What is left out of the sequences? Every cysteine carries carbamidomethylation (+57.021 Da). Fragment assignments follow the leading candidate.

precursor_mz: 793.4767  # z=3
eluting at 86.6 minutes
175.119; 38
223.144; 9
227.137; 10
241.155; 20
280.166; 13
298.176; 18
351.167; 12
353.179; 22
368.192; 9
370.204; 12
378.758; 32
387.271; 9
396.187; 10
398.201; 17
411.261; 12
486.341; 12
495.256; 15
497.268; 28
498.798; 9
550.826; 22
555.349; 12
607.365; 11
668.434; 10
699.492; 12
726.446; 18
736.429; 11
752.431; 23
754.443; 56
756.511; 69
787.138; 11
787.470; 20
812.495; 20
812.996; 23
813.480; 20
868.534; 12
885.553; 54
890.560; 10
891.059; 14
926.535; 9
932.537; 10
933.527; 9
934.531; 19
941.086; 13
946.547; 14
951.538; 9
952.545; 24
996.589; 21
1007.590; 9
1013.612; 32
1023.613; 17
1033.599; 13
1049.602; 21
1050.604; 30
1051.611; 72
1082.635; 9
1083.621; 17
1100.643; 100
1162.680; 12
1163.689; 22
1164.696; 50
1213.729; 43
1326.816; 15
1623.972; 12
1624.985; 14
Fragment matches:
mz,ion
175.119,y1
387.271,y3
486.341,y4
699.492,y6
756.511,y7
378.758,y7^2
885.553,y8
1013.612,y9
1100.643,y10
550.826,y10^2
1213.729,y11
607.365,y11^2
1326.816,y12
1623.972,y15
812.495,y15^2
890.560,y16^2
941.086,y17^2
996.589,b19^2
868.534,y8-17
498.798,y9-17^2
1082.635,y10-18
1083.621,y10-17
787.470,p-18^3
280.166,PTV-18 internal
298.176,PTV internal
411.261,PTVI internal
812.996,y15^2 isotope
891.059,y16^2 isotope
1624.985,y15 isotope
Leading candidate: QVGNVTK[Dimethyl]PTVIISQEGGK[Dimethyl]VVIR
Assignment confidence: good
PTMs: dimethylation on K7 and dimethylation on K18
Cleavages seen: 13 of 21
Protein's organism: Mus musculus
Precursor neutral mass: 2377.408 Da

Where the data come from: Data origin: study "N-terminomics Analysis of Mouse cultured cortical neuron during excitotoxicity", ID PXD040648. The sample was sourced from Mus musculus. The sample: strain: C57BL/6; material: primary cortical neurons (embryonic, 7 days in vitro); medium: neurobasal medium with B27; extract: N-terminal peptide enrichment (TAILS); fraction: fraction 2. Proteolysis: trypsin. MS/MS on LTQ Orbitrap, fragmentation by HCD.